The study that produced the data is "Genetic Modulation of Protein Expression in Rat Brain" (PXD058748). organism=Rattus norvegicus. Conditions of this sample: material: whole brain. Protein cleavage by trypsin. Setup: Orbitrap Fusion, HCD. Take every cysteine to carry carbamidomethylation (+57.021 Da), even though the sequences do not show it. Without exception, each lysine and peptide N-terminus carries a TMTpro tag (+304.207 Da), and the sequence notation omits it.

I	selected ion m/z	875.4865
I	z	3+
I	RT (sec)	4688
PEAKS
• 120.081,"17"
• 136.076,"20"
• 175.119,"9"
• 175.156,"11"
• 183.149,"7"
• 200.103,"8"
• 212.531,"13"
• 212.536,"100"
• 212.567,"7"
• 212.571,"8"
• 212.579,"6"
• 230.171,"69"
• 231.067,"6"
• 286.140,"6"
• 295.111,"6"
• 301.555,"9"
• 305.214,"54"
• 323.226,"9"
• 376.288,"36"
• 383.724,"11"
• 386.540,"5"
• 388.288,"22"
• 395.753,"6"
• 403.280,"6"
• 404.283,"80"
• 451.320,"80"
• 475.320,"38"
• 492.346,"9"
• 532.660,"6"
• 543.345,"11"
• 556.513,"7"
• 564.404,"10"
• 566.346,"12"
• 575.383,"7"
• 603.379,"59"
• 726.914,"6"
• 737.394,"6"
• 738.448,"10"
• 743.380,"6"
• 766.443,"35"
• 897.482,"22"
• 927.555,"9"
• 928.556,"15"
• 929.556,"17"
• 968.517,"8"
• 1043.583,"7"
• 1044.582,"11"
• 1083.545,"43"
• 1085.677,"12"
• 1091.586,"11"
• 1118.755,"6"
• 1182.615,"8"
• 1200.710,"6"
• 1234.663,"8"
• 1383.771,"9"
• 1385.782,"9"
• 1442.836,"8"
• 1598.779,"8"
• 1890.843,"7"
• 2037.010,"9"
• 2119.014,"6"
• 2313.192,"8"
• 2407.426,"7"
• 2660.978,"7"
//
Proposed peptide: VAQYMADVLEDSKDK - very high, 99%
Modifications: only the fixed ones; Elemental formula: C97[13C]21H193N21[15N]6O36S; Theoretical neutral mass: 2623.4349 Da; Precursor mass error: +1.1 ppm; Explained intensity: 52%; Cleavages seen: 12 of 14; Protein: V-type proton ATPase subunit C 1 (Atp6v1c1, Q5FVI6); Residues: 72-86; Species: Rattus norvegicus; Neutral mass: 2623.438 Da; Order taken from the database: L9-E10, S12-K13
Matched peaks:
Imm-Y 136.076
internal-AQ 200.103
internal-ADV 286.140
internal-YM 295.111
intact tag 305.214
a1 376.288
b1 404.283
y1 451.320
b2 475.320
y4^2+ 543.345
y2 566.346
a3 575.383
b3 603.379
a4 738.448
b4 766.443
b5 897.482
b6 968.517
b7 1083.545
y4 1085.677
b8 1182.615
y5 1200.710
y7 1442.836